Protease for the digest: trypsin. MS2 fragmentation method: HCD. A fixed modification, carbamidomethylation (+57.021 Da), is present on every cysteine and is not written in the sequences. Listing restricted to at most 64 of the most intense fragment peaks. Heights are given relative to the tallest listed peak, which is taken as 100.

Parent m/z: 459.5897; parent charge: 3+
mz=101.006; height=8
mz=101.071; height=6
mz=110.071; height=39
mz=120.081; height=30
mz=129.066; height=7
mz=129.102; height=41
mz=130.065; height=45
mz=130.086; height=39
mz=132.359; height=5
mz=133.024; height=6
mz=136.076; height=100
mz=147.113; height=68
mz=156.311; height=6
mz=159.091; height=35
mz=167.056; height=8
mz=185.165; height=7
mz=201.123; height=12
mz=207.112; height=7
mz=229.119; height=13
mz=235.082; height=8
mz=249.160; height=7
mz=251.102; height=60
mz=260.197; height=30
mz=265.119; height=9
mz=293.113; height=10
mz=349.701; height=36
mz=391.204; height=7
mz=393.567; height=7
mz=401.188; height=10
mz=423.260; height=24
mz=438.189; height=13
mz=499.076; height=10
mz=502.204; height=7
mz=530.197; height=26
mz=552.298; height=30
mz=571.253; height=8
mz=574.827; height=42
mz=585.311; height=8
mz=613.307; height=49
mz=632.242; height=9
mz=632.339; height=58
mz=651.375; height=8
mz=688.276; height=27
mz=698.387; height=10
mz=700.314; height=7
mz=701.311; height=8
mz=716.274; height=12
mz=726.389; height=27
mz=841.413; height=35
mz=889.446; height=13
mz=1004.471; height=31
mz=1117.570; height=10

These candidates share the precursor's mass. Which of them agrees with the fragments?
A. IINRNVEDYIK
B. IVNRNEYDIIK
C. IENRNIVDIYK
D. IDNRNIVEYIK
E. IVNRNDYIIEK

D, sequence IDNRNIVEYIK. Matched ions (b and y): 6 for A, 8 for B, 3 for C, 11 for D and 2 for E.

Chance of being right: 0.99
Annotation:
136.08 → imm. Y
147.11 → y1
632.34 → y10 2+
613.31 → b5
574.83 → y9 2+
129.10 → y1-H2O
130.09 → y1-NH3
552.30 → y4
260.20 → y2
726.39 → b6
423.26 → y3
229.12 → b2
201.12 → a2
1117.57 → b9
293.11 → int. EY
265.12 → int. EY-CO
651.38 → y5
585.31 → a5